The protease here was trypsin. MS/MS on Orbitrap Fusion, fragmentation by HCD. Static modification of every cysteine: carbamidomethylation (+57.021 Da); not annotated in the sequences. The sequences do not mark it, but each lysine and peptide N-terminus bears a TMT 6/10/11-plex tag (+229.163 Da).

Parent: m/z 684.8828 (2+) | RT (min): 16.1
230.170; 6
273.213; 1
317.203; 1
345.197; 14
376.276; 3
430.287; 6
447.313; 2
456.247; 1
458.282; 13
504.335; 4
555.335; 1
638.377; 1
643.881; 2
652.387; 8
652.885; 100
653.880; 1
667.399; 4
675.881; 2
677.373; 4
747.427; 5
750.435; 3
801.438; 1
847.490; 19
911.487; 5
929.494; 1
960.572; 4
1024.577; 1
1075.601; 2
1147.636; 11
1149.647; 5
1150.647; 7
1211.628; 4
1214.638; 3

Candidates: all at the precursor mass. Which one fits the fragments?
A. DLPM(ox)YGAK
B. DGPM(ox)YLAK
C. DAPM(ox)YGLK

DLPM(ox)YGAK (A). Matched b and y ions: 10 for A, 4 for B and 3 for C.

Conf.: almost certain, 99%
Ion assignments: 376.276: y1, 447.313: y2, 504.335: y3, 667.399: y4, 911.487: y6, 456.247: y6(2+), 1024.577: y7, 345.197: b1, 458.282: b2, 555.335: b3, 750.435: y5-CH4SO, 847.490: y6-CH4SO, 960.572: y7-CH4SO, 638.377: b4-CH4SO, 801.438: b5-CH4SO, 929.494: b7-CH4SO, 317.203: a1, 430.287: a2, 652.885: precursor-CH4SO(2+), 675.881: precursor-H2O(2+), 230.170: cleaved tag